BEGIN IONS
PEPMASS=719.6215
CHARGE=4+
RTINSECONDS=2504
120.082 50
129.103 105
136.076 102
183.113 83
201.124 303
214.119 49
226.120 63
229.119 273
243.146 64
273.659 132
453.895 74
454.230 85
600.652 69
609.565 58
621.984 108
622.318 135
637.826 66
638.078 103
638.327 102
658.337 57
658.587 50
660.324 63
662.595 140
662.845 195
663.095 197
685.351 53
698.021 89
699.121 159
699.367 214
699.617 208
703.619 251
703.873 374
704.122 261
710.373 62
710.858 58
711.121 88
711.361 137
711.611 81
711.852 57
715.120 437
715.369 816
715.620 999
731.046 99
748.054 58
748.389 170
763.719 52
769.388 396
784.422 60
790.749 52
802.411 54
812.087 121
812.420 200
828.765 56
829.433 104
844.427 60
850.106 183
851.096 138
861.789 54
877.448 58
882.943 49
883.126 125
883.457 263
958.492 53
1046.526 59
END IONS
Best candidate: EVVNKDVLDVYIEHRLM[Oxidation]MEQRSR (55%) / EVVNKDVLDVYIEHRLMM[Oxidation]EQRSR (45%)
Positional isomers that this scan does not fully resolve.
Protein's organism: Homo sapiens; Precursor neutral mass: 2874.457 Da
Peak annotations under the best match:
- 273.66: y4^2
- 453.90: y10^3
- 882.94: y13^2
- 621.98: y14^3
- 660.32: y15^3
- 1046.53: y16^2
- 698.02: y16^3
- 731.05: y17^3
- 769.39: y18^3
- 812.09: y19^3
- 850.11: y20^3
- 883.13: y21^3
- 662.60: y21^4
- 229.12: b2
- 685.35: b6
- 784.42: b7
- 637.83: b11^2
- 658.34: y5-NH3
- 201.12: a2
- 703.62: parent-CH4SO^4
- 715.12: parent-H2O^4
- 715.37: parent-NH3^4
- 136.08: imm. Y
- 454.23: y10^3 isotope
- 622.32: y14^3 isotope
- 638.33: b11^2 isotope
- 662.85: y21^4 isotope
- 663.10: y21^4 2nd isotope
- 703.87: parent-CH4SO^4 isotope
- 704.12: parent-CH4SO^4 2nd isotope
- 715.62: parent-NH3^4 isotope
- 812.42: y19^3 isotope
- 883.46: y21^3 isotope

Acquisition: Sample from Homo sapiens. Digestion of the proteins employed trypsin. Tandem mass spectra were obtained by HCD.